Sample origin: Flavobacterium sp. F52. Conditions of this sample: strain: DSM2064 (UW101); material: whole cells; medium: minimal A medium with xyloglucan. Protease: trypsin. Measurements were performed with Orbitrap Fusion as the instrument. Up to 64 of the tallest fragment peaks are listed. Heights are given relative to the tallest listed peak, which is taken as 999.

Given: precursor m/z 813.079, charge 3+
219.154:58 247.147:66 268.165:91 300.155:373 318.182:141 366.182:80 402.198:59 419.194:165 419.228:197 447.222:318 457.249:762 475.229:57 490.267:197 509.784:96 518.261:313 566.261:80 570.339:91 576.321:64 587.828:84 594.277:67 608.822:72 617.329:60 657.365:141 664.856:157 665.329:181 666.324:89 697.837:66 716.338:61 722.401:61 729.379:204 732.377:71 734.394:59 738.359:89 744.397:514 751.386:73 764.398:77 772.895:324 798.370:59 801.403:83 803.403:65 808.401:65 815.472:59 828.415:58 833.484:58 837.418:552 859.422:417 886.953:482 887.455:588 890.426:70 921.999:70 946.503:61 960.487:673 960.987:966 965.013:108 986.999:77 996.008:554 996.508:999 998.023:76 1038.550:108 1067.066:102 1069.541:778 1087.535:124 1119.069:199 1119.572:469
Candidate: AEVFAFVESELKDLDSSLPNAR (confidence 0.99)
Modified residues: none
Elemental formula: C108H169N27O37
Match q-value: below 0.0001
Residues the ladder does not order: A1-E2, L11-K12, D13-L14, P19-R22
Peak labels:
mz,ion
300.155,b_3
318.182,int. VFA
366.182,int. FAF
419.228,a_4
447.222,b_4
457.249,y_4
490.267,a_5
518.261,b_5
570.339,y_5
657.365,y_6
664.856,y_12++
665.329,b_6
729.379,y_13++
744.397,y_7
764.398,b_7
772.895,y_14++
828.415,y_15-H2O++
837.418,y_15++
859.422,y_8
886.953,y_16++
887.455,y_16++ 13C
960.487,y_17++
960.987,y_17++ 13C
986.999,y_18-H2O++
996.008,y_18++
996.508,y_18++ 13C
1069.541,y_19++
1087.535,y_10
1119.069,y_20++
1119.572,y_20++ 13C